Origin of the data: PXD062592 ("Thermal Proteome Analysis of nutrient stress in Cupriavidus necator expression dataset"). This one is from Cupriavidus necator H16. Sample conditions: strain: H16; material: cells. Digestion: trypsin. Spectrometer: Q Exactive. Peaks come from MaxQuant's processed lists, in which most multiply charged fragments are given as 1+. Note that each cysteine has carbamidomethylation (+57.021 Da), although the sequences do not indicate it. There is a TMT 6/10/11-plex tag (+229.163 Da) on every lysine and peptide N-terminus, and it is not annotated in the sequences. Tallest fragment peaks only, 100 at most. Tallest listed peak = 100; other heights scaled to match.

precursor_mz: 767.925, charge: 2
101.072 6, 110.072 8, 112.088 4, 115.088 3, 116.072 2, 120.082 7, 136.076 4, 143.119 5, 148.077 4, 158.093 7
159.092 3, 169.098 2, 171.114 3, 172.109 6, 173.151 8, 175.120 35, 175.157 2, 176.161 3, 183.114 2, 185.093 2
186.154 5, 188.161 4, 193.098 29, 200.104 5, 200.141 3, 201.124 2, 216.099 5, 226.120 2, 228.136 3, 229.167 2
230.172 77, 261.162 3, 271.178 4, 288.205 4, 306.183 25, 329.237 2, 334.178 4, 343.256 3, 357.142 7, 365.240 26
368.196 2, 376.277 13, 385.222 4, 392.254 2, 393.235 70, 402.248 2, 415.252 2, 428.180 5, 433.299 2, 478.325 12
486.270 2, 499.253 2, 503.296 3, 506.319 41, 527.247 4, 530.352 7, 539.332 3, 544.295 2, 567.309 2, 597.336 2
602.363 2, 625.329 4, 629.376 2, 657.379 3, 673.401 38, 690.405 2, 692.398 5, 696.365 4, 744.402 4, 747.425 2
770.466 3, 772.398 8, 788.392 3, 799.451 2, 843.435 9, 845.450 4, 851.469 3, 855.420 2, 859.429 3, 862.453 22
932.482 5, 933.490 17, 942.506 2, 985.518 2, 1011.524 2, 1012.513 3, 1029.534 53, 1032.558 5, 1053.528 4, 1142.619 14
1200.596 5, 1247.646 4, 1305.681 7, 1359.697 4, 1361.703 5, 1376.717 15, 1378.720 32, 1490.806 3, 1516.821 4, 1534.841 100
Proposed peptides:
  YLPSGDAVTNIR, 99%
Formula: C65[13C]4H112N17[15N]O21; Monoisotopic mass: 1533.8354 Da; Explained intensity: 66%; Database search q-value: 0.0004
Identified fragments: precursor at 1534.841, intact tag at 230.172, b1 at 393.235, y10 at 1029.534, b2 at 506.319, y6 at 673.401, y1 at 175.120, a1 at 365.240, b6 at 862.453, b7 at 933.490, y11 at 1142.619, a2 at 478.325, y1-NH3 at 158.093, PSGD internal at 357.142, TN internal at 216.099, b8 at 1032.558, y9 at 932.482, PSGDA internal at 428.180, AV-CO internal at 143.119, y2 at 288.205, immonium Y at 136.076, immonium R-NH3 at 112.088, y2-NH3 at 271.178, b10 at 1247.646, y3-NH3 at 385.222, y8 at 845.450, PSGDAV internal at 527.247, NI internal at 228.136, y10-NH3 at 1012.513, y4 at 503.296, NI-CO internal at 200.141, AV internal at 171.114, b4 at 690.405, y5 at 602.363, y10-H2O at 1011.524, PS internal at 185.093, y3 at 402.248, y4-NH3 at 486.270, VT-H2O internal at 183.114, b5 at 747.425, VT internal at 201.124